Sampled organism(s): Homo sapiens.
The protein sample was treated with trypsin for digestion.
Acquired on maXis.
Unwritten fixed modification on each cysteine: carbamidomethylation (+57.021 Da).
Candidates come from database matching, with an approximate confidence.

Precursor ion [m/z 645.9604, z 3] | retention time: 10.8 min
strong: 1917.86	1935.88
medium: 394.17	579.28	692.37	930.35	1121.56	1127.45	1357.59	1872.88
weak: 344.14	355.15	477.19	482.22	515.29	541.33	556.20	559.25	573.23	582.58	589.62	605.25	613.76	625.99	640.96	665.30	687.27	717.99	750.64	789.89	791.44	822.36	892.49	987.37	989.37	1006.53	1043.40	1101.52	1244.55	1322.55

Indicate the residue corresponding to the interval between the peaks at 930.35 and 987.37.
For a gap of 57.02, the match is glycine (G), with residue mass 57.02.

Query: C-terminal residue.
Lysine [K].

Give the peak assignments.
y5 at 579.28 | y6 +I at 692.37 | y7 +V at 791.44 | y8 +T at 892.49 | y10 +GG at 1006.53 | y11 +N[+0.9840] at 1121.56 | b5 at 687.27 | b5^2 at 344.14 | b7 +QN[+0.9840] at 930.35 | b8 +G at 987.37 | b10^2 +GT at 573.23 | b12 +VI at 1357.59 | y5-64 at 515.29 | b10-18 at 1127.45 | b11-18^2 at 613.76 | precursor at 1935.88

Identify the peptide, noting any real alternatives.
KCHTCQN[+0.9840]GGTVILM[+15.9949]DGK
Certainty: 0.99

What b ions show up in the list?
b5, b7, b8, b10 and b12.

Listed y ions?
y5, y6, y7, y8, y10 and y11.